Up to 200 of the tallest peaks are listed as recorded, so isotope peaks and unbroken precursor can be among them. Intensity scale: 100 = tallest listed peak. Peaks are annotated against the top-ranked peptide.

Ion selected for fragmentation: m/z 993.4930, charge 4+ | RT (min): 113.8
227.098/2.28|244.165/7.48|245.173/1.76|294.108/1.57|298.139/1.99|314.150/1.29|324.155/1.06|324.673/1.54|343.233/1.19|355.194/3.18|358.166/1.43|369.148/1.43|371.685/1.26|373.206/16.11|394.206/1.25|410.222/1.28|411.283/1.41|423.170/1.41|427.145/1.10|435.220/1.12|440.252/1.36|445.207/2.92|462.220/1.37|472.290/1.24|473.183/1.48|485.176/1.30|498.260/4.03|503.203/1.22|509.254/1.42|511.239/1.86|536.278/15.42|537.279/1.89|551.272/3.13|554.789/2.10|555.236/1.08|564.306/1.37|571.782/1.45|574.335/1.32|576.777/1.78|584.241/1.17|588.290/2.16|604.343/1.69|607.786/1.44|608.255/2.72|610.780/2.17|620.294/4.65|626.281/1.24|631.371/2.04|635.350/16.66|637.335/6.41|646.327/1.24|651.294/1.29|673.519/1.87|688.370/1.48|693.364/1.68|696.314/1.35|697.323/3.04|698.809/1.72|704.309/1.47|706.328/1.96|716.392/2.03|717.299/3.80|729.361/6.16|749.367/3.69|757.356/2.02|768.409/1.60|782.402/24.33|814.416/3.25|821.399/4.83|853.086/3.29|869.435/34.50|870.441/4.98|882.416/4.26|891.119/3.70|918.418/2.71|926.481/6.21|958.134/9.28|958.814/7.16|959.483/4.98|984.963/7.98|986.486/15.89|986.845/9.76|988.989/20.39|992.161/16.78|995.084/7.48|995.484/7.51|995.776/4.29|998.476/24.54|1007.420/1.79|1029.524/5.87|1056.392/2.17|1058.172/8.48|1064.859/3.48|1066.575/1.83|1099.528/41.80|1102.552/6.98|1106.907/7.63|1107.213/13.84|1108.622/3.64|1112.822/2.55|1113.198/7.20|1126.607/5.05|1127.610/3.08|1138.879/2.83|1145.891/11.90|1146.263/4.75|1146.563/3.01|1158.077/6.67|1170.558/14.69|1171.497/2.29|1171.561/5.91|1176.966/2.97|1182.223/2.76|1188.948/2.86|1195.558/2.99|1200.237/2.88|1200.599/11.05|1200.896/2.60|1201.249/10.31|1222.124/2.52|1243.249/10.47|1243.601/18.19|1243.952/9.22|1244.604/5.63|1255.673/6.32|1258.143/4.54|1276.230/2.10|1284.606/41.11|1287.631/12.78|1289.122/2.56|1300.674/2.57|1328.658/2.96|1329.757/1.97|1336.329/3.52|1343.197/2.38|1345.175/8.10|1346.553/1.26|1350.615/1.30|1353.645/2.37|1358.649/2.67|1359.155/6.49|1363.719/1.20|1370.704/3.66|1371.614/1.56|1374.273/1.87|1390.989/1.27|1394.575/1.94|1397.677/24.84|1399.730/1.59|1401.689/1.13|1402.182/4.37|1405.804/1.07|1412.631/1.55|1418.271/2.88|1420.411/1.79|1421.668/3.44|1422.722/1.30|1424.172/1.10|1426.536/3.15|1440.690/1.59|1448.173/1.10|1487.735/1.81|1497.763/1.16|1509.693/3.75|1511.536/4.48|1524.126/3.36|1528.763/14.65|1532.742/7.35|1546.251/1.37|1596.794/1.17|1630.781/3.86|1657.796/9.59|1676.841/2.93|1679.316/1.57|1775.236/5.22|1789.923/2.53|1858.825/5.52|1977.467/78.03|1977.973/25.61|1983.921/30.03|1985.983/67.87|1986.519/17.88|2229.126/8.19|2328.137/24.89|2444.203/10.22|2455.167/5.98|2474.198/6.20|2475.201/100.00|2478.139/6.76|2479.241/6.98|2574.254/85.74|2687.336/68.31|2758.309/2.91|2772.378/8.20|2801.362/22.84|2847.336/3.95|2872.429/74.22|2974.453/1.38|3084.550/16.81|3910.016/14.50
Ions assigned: b22+ 2475.201 | b23+ 2574.254 | b26+ 2872.429 | b24+ 2687.336 | y9+ 1099.528 | y11+ 1284.606 | y7+ 869.435 | b21+ 2328.137 | y12+ 1397.677 | y8+ 998.476 | y6+ 782.402 | b25+ 2801.362 | p-H2O++++ 988.989 | b28-H2O+ 3084.550 | y5+ 635.350 | y3+ 373.206 | b18++ 986.486 | y4+ 536.278 | y10+ 1170.558 | b14+ 1528.763 | b23++ 1287.631 | b31+++ 1145.891 | b33+++ 1243.249 | b26+++ 958.134 | b9-H2O+ 995.484 | y2+ 244.165 | y20++ 1158.077 | y24++ isotope 1359.155 | b8+ 926.481 | b13++ 729.361 | y10+ isotope 1171.561 | b17+ 1858.825 | b10+ 1126.607 | y7+ isotope 870.441 | b9-H2O++ 498.260 | y3-H2O+ 355.194 | b10+ isotope 1127.610 | b32+++ 1200.237 | y24++ 1358.649 | y21++ 1222.124 | b12-NH3+ 1353.645 | b10-H2O++ 554.789 | y4+ isotope 537.279 | y10-H2O++ 576.777 | b13-NH3+ 1440.690 | b3+ 343.233 | y7++ 435.220
ID: LKTEPEEVSIEDSAQSDLKEVM[Oxidation]VLNATESFVYEPK [firm]
Modifications: oxidation on M22; Elemental formula: C173H276N40O64S; Share of listed intensity explained: 53%; Bond coverage: 22 of 34; Protein match: Gamma-interferon-inducible protein 16 (IFI16, Q16666); Species: Homo sapiens; Observed mass: 3969.943 Da

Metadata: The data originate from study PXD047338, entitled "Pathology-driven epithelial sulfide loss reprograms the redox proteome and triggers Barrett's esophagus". The sample comes from Homo sapiens. Protease: trypsin. Measurements were performed with timsTOF Pro 2 as the instrument.